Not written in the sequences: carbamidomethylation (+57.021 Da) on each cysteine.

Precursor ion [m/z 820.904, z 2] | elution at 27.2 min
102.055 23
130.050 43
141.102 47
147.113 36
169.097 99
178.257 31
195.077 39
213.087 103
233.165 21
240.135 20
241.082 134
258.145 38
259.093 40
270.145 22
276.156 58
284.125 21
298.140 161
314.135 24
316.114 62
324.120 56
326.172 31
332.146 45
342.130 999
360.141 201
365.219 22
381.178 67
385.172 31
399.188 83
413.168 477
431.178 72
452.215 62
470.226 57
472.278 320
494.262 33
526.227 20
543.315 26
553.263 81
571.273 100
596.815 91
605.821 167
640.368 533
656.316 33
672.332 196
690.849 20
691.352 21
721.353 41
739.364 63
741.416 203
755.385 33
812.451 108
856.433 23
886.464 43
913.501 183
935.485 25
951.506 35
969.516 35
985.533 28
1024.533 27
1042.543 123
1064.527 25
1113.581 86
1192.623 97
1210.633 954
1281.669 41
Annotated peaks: 147.113 y1 +K, 276.156 y2 +E, 472.278 y4 +PV, 543.315 y5 +A, 640.368 y6 +P, 741.416 y7 +T, 812.451 y8 +A, 913.501 y9 +T, 1042.543 y10 +E, 1113.581 y11 +A, 1210.633 y12 +P, 605.821 y12^2+, 1281.669 y13 +A, 130.050 b1 +(ac)-S, 259.093 b2 +E, 360.141 b3 +T, 431.178 b4 +A, 258.145 y2-H2O, 1024.533 y10-H2O, 1192.623 y12-H2O, 596.815 y12-H2O^2+, 241.082 b2-H2O, 342.130 b3-H2O, 413.168 b4-H2O, 102.055 a1, 332.146 a3, 141.102 internal AP-CO, 169.097 internal AP, 240.135 internal APA, 270.145 internal TAP, 298.140 internal PAE, 326.172 internal PVE, 365.219 internal PAPV, 399.188 internal ETAP, 470.226 internal PAETA, 494.262 internal PAPVE, 571.273 internal PAETAT
Best candidate: (ac)-SETAPAETATPAPVEK [near certain]
Molecular formula: C70H113N17O28
Monoisotopic mass: 1639.7941 Da
Explained intensity: 82%
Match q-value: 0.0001
Source protein: Histone H1.5 (H1-5, P16401)
Residues the ladder does not order: P13-V14

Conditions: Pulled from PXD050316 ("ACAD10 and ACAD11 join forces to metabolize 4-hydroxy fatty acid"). The sample was taken from Homo sapiens. The study examines how ACAD10 and ACAD11 metabolize 4-hydroxy fatty acids and how ACAD10 is internally cleaved during maturation. This dataset contains proteomic analysis of HA-tagged ACAD10 pulled down from HepG2 cells, used to map the internal cleavage site of ACAD10 by searching with trypsin or GluC (semi-specific) digestion settings. Proteins were proteolysed with trypsin. Instrument used: Orbitrap Fusion Lumos. Fragmentation used: HCD.